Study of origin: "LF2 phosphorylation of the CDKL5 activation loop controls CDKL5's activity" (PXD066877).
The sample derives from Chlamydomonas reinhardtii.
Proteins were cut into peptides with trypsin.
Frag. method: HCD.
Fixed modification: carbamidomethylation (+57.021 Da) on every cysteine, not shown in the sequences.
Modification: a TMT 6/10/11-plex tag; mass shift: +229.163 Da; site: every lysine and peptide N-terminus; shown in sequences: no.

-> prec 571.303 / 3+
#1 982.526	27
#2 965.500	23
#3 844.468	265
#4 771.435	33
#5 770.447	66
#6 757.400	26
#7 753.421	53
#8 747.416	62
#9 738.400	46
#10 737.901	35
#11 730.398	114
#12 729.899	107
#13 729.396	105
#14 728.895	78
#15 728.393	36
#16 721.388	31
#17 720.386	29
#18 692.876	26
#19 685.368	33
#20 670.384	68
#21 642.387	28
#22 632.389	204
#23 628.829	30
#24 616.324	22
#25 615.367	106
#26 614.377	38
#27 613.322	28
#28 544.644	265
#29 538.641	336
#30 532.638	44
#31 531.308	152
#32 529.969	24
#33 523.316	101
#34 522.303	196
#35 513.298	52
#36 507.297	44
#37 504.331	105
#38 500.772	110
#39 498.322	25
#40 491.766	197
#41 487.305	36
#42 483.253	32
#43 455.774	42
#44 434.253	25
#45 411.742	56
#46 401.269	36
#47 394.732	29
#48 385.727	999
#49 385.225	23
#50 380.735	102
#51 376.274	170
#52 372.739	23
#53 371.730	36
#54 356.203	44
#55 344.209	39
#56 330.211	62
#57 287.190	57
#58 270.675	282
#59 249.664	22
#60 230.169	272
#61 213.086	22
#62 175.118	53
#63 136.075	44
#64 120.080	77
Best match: GPRFT(ph)PDQQK (99%)
Chemical formula: C67[13C]8H121N18[15N]2O23P; Calculated mass: 1710.8860 Da; Share of listed intensity explained: 60%; Backbone bonds with an ion: 8 of 9; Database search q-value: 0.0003; Protein: Spermatogenesis-associated protein 17 (CHLRE_11g482300v5, A0A2K3D8V0); Position in protein: 393-402; Measured neutral mass: 1710.887 Da; Order not shown by the fragments: P2-R3
Peak identities: {"385.73": "b5-H3PO4 2+", "538.64": "precursor-H3PO4 3+", "270.68": "b3 2+", "230.17": "tag ion", "844.47": "y5", "632.39": "y3", "491.77": "b7-H3PO4 2+", "376.27": "y1", "615.37": "y3-NH3", "504.33": "y2", "523.32": "b3-NH3", "120.08": "imm(F)", "670.38": "b4-NH3", "770.45": "b5-H3PO4", "747.42": "y4", "287.19": "b1", "344.21": "b4 2+", "614.38": "y3-H2O", "487.31": "y2-NH3", "982.53": "b7-H3PO4", "434.25": "b6-H3PO4 2+", "213.09": "internal PD"}